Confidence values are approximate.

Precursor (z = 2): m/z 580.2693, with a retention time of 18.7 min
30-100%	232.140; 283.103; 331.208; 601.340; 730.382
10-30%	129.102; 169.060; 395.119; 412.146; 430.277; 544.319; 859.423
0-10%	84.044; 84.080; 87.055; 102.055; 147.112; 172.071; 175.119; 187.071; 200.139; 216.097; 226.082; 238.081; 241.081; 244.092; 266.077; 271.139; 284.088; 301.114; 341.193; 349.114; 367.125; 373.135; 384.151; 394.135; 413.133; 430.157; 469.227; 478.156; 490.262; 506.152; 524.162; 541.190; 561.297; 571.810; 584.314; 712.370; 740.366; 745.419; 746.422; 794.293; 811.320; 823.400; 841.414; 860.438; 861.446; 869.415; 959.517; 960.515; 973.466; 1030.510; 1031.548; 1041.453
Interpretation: EGNEEGNVVGR
Conf.: confident, 99%
Mods: none | Molecular formula: C45H74N16O20 | Error: -2.1 ppm | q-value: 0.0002 | Order not shown by the fragments: E1-G2
Peaks accounted for: 175.119 y1 | 232.140 y2 | 331.208 y3 | 430.277 y4 | 544.319 y5 | 601.340 y6 | 730.382 y7 | 859.423 y8 | 973.466 y9 | 187.071 b2 | 301.114 b3 | 430.157 b4 | 584.314 y6-NH3 | 712.370 y7-H2O | 841.414 y8-H2O | 169.060 b2-H2O | 283.103 b3-H2O | 284.088 b3-NH3 | 412.146 b4-H2O | 413.133 b4-NH3 | 541.190 b5-H2O | 811.320 b8-H2O | 102.055 a1 | 172.071 internal-GN | 216.097 internal-NE-CO | 226.082 internal-NE-H2O | 244.092 internal-NE | 271.139 internal-GNV | 373.135 internal-NEE | 84.044 immonium E-H2O | 87.055 immonium N

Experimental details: In terms of species, the sample is from Arabidopsis thaliana. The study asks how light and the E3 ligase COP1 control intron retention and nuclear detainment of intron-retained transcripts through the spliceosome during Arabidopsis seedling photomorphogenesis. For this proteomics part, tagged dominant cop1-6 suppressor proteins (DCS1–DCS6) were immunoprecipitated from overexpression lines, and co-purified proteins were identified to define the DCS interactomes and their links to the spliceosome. Recorded for this sample: genotype: DCS3 overexpression (HA tag); treatment: immunoprecipitation bait DCS3 (HA tag). Protease for the digest: trypsin. Instrument: Orbitrap Fusion, HCD.